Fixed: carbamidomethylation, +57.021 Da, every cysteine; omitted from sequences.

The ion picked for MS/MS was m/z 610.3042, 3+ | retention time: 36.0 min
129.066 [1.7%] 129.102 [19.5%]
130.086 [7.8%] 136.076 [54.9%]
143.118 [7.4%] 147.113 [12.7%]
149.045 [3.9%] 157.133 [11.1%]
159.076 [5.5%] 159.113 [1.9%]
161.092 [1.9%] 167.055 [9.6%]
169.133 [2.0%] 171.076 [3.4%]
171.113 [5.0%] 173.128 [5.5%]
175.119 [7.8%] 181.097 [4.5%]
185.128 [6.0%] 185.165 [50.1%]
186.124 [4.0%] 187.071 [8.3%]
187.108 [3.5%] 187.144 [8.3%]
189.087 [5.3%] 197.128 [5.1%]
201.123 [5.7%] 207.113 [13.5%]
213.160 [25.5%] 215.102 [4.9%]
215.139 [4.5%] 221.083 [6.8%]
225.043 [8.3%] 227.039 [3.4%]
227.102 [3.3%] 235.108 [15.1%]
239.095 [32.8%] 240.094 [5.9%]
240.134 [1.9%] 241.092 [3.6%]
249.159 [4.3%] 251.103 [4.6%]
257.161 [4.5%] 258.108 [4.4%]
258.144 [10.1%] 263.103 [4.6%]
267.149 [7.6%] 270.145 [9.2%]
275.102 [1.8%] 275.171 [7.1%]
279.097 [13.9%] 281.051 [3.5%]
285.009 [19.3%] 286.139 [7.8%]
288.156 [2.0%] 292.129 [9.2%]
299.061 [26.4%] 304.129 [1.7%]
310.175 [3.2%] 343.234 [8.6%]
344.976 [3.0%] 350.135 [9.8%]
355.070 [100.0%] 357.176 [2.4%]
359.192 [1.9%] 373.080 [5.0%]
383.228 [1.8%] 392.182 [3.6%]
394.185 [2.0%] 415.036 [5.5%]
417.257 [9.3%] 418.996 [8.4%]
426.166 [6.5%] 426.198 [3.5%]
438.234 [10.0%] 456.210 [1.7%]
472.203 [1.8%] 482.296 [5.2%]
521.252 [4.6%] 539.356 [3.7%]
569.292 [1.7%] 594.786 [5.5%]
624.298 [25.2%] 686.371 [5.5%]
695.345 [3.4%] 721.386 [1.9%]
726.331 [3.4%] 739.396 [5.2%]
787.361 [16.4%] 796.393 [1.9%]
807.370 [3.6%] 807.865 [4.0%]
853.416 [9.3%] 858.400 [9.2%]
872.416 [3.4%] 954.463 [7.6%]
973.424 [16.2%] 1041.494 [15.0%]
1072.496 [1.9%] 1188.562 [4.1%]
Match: IVTSVADAVDAYGEYQK
Match probability: 0.99
Molecular formula: C81H125N19O29; Bond coverage: 10 of 16; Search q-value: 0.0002; Observed mass: 1827.891 Da
Peak labels: 147.113 (y1 +K); 275.171 (y2 +Q); 438.234 (y3 +Y); 624.298 (y5 +GE); 787.361 (y6 +Y); 394.185 (y6++); 858.400 (y7 +A); 973.424 (y8 +D); 1072.496 (y9 +V); 213.160 (b2 +IV); 686.371 (b7); 129.102 (y1-H2O); 130.086 (y1-NH3); 257.161 (y2-H2O); 258.144 (y2-NH3); 383.228 (b4-H2O); 482.296 (b5-H2O); 739.396 (b8-H2O); 185.165 (a2); 258.108 (int(ADA)); 270.145 (int(VTS-H2O)); 286.139 (int(VAD)); 288.156 (int(VTS)); 292.129 (int(AYG)); 350.135 (int(DAY)); 357.176 (int(VADA)); 359.192 (int(TSVA)); 136.076 (imm. Y)

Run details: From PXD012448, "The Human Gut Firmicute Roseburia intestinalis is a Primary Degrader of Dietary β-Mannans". This one is from Roseburia intestinalis L1-82. The digestion used trypsin. Setup: Q Exactive, HCD.